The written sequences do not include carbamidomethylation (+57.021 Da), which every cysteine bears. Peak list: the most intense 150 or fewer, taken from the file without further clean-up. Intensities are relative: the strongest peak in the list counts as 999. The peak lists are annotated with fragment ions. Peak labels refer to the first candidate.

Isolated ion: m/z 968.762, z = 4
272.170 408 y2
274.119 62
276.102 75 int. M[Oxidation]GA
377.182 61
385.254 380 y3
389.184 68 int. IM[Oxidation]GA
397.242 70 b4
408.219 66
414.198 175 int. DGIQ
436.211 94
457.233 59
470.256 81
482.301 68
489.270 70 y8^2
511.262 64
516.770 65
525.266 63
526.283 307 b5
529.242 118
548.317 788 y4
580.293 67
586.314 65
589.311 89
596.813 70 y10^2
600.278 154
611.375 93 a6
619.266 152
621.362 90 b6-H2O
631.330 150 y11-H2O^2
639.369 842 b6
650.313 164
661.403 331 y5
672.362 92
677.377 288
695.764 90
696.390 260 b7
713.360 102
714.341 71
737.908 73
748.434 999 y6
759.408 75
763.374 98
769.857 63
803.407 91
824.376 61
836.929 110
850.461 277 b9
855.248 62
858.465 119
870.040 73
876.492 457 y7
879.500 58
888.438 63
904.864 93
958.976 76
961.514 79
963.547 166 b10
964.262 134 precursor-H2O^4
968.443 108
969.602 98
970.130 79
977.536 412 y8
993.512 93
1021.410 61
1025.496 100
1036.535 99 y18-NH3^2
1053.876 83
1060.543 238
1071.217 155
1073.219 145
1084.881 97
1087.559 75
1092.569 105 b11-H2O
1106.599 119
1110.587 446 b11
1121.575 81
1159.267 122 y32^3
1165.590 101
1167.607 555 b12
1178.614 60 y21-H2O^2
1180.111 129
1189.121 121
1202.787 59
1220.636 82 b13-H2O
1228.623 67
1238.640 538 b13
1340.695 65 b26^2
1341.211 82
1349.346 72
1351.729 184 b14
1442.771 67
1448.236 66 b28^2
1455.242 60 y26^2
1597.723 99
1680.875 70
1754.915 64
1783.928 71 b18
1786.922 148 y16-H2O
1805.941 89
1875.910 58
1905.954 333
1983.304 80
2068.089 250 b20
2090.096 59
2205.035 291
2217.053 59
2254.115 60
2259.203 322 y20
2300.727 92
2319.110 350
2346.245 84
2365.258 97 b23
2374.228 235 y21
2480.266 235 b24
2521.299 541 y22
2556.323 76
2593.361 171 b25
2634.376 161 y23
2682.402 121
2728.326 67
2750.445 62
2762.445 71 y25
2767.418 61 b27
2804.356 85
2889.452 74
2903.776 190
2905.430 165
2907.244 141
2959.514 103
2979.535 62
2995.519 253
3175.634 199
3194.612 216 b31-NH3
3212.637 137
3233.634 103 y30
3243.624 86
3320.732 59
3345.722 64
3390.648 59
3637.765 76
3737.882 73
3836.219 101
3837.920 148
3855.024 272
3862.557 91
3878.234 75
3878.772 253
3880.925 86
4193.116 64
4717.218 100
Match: PLSVELGPGIM[Oxidation]GAIFDGIQRPLSDISSQTQSIYIPR (99%)
Mods: oxidation on M11
Formula: C172H279N45O54S
Calculated mass: 3871.0190 Da
Matched intensity: 52%
Bonds covered: 26 of 35
Source protein: V-type proton ATPase catalytic subunit A (Atp6v1a, P50516)
Order not fixed by the main ion series: P1-V4, P8-G9, G17-I18, Q19-R20, P21-S23, P35-R36

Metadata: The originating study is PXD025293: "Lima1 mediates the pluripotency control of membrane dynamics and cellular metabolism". Sample: Mus musculus. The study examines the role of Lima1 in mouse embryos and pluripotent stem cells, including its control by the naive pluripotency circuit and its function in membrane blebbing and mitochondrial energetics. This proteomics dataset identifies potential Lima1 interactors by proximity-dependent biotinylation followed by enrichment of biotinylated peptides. Sample details: treatment: proximity-dependent biotinylation of Lima1 interactors; extract: anti-biotin antibody enrichment of biotinylated peptides. Proteins were cut into peptides with trypsin. Spectrometer: timsTOF Pro. Note that fragments of known charge are reported as if singly charged.